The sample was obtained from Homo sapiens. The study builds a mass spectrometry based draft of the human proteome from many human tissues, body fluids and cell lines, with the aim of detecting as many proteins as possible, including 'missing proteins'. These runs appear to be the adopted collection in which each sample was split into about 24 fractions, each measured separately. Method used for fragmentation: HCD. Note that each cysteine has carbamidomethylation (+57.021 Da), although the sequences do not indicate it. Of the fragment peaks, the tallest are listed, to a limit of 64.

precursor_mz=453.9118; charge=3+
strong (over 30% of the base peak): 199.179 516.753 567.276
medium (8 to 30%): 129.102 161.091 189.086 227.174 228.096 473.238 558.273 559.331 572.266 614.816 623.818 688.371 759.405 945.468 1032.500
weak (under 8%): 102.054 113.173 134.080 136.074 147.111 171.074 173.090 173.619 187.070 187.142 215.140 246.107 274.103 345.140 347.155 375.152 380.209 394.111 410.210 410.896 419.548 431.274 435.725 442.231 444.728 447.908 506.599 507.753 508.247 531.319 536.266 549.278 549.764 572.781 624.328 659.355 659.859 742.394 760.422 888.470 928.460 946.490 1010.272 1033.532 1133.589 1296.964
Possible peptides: {"LLTSGEAEQQRK": "99%"}
PTMs: none
Precursor mass error: -1.3 ppm
Intensity explained: 81%
Bond coverage: 10 of 11
Species: Homo sapiens
Observed mass: 1358.714 Da
Residues the ladder does not order: Q10-R11
Interpreted peaks: 567.276 (y10^2); 199.179 (a2); 516.753 (y9^2); 473.238 (y8^2); 945.468 (y8); 759.405 (y6); 623.818 (y11^2); 1032.500 (y9); 227.174 (b2); 688.371 (y5); 558.273 (y10-H2O^2); 559.331 (y4); 161.091 (internal-TS-CO); 189.086 (internal-TS); 614.816 (y11-H2O^2); 129.102 (y1-H2O); 228.096 (internal-TSG-H2O); 215.140 (internal-LT); 147.111 (y1); 444.728 (y7^2); 187.142 (internal-LT-CO); 102.054 (imm E); 380.209 (y6^2); 507.753 (y9-H2O^2); 447.908 (p-H2O^3); 431.274 (y3); 171.074 (internal-TS-H2O); 274.103 (internal-SGE); 187.070 (internal-GE); 246.107 (internal-TSG); 435.725 (y7-H2O^2); 345.140 (internal-SGEA)